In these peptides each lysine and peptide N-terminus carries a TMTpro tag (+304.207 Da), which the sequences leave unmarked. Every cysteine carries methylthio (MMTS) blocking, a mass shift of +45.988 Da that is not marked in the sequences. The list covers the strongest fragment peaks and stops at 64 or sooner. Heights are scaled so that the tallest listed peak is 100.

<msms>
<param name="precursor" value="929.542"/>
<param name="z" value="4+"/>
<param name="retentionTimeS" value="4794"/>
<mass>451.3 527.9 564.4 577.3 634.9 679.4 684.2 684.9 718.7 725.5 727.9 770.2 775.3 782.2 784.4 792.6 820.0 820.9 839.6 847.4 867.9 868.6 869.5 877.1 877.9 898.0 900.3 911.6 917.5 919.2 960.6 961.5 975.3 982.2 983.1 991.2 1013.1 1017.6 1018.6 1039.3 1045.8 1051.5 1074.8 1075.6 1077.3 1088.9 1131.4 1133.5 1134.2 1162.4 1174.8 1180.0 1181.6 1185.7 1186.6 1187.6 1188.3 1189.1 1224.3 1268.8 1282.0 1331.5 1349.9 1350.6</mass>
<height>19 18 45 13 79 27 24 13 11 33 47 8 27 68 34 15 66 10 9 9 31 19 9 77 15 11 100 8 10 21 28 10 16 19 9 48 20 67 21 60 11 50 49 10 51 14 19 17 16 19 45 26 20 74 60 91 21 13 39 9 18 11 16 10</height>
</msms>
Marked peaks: 451.3 y1; 564.4 y2; 679.4 y3; 792.6 y4; 960.6 y6; 1017.6 y7; 725.5 y8++; 782.2 y9++; 839.6 y10++; 1039.3 y14++; 1074.8 y15++; 1131.4 y16++; 1174.8 y17++; 1224.3 y18++; 1282.0 y19++; 1331.5 y20++; 868.6 b2; 527.9 b4++; 577.3 b5++; 1268.8 b6; 634.9 b6++; 727.9 b8++; 784.4 b9++; 820.0 b10++; 877.1 b11++; 991.2 b13++; 1077.3 b15++; 1133.5 b16++; 900.3 b17+++; 1013.1 b21+++; 1051.5 b22+++; 917.5 b12-H2O++; 982.2 y13++ or b13-H2O++; 1349.9 b17++ or b7-H2O; 869.5 b2 isotope; 961.5 y6 isotope; 1018.6 y7 isotope
Best hit: MKGEVDVSLANVEGDLKGPALDIK
Assignment confidence: very strong, 99%
Close rivals: none
Modified residues: only the fixed ones | Elemental formula: C140[13C]28H284N32[15N]8O49S | Explained intensity: 68% | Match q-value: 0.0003 | Neutral mass: 3714.139 Da | Order taken from the database: M1-K2, G3-E4, V12-E13, P19-A20

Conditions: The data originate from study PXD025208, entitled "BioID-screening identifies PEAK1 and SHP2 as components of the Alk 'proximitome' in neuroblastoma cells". Sample source (organism): Homo sapiens. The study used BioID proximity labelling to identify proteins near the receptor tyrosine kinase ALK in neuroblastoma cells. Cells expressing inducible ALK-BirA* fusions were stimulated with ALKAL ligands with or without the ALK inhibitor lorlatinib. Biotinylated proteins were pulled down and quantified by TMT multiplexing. The sample: strain: neuroblastoma cell line expressing inducible ALK-BirA*; material: cells; extract: streptavidin pull-down of biotinylated proteins. The digestion used trypsin. Fragmentation: CID; instrument: Orbitrap Fusion Lumos. The fragment scans are low resolution (about ±0.5 m/z).